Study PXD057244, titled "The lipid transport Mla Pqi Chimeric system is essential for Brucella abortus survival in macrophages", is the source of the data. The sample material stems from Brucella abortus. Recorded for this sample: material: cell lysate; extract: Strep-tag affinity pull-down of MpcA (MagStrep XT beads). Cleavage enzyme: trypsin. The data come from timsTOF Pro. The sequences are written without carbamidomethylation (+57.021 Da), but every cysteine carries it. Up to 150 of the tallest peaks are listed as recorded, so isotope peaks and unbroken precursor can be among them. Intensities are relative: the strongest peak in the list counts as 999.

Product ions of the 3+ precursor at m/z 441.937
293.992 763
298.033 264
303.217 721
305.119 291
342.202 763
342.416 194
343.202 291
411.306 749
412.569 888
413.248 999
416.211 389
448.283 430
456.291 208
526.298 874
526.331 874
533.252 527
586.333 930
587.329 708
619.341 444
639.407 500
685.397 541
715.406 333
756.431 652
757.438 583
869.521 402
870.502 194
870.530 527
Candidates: {"LLDILAVPADKR": "near certain, 99%"}
PTMs: none; Formula: C60H106N16O17; Calculated mass: 1322.7922 Da; Matched intensity: 36%; Cleavages seen: 6 of 11; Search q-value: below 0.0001; Observed mass: 1322.789 Da; Order not fixed by the main ion series: L1-D3, P8-D10, K11-R12
Annotation: 303.22 (y2), 342.20 (b3), 343.20 (b3 13C), 586.33 (y5), 639.41 (b6), 685.40 (y6), 756.43 (y7), 757.44 (y7 13C), 869.52 (y8)